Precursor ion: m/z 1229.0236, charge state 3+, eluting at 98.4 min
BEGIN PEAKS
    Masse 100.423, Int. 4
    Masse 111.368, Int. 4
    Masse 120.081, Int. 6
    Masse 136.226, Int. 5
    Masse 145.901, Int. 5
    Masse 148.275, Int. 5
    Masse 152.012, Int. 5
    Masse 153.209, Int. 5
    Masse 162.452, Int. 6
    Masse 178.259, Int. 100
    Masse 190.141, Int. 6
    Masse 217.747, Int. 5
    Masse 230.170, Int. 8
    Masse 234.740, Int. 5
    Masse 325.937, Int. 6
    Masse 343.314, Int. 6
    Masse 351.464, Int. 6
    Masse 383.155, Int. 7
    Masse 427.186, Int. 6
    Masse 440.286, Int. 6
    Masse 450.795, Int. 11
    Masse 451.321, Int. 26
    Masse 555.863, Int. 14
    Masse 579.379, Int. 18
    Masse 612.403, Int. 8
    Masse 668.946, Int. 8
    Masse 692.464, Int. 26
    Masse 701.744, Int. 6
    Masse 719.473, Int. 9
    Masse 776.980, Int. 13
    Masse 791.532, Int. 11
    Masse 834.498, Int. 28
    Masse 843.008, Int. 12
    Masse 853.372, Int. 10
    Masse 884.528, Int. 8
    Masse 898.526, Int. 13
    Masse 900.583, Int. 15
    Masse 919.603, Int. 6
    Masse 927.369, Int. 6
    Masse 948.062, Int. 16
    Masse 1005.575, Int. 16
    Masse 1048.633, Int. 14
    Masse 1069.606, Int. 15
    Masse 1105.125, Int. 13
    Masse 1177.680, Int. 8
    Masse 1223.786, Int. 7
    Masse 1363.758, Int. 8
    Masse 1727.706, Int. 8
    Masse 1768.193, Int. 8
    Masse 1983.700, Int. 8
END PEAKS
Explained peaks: 440.29: a1 | 450.80: b2^2 | 451.32: y1 | 555.86: b4^2 | 579.38: y2 | 612.40: b5^2 | 668.95: b6^2 | 692.46: y3 | 719.47: b7^2 | 776.98: b8^2 | 791.53: y4 | 834.50: b9^2 | 898.53: b10^2 | 900.58: b2 | 948.06: b11^2 | 1005.58: b12^2 | 1048.63: y6 | 1069.61: b13^2 | 1105.13: b14^2 | 1177.68: y7 | 1363.76: y8
What it could be:
1. [TMTpro]-YK[TMTpro]PIILTDDQVDQALWEEQVLQK[TMTpro] (90%)
Calculated mass: 3684.0596 Da; Share of listed intensity explained: 51%; Bonds covered: 19 of 22; Protein: Mitochondrial import inner membrane translocase subunit Tim29 (Timm29, Q8BGX2); Location: 223-245; Neutral mass: 3684.049 Da; Stretches of unproven order: Y1-K2, P3-I4, E18-Q19

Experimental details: The biological material was derived from Mus musculus. The sample: material: heart. Enzyme: trypsin. Mass spectrometer Orbitrap Fusion Lumos, fragmentation HCD.